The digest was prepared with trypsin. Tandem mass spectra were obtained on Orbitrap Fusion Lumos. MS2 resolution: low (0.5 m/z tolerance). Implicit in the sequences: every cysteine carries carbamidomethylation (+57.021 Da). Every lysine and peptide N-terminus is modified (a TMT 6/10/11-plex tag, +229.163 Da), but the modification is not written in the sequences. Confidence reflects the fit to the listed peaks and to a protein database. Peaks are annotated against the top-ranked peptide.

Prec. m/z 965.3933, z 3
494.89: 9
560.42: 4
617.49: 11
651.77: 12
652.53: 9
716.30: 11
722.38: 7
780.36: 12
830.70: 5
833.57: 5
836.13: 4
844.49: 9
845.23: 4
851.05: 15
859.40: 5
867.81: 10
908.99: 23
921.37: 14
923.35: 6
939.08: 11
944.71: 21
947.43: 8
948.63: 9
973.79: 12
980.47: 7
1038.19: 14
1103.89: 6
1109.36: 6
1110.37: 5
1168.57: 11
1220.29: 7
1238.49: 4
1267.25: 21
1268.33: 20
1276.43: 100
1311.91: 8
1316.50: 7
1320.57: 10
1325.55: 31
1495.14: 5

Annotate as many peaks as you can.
{"b6^2": 494.89, "b7^2": 560.42, "b8^2": 617.49, "b9-H3PO4^2": 651.77, "b10-H3PO4^2": 716.30, "y6": 722.38, "b12-H3PO4^2": 844.49, "b5": 859.40, "b13-H3PO4^2": 908.99, "b14-H3PO4^2": 973.79, "y8": 980.47, "b15-H3PO4^2": 1038.19, "b16-H3PO4^2": 1103.89, "y9": 1109.36, "y9+i": 1110.37, "y10": 1238.49, "b18^2": 1267.25, "b19-H3PO4^2": 1276.43, "b20-H3PO4^2": 1311.91}

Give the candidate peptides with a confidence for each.
ESRQEEMNS[+79.9663]QQEEEEMETDAR 98%

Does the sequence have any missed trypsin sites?
Count: 1. Location: after R3.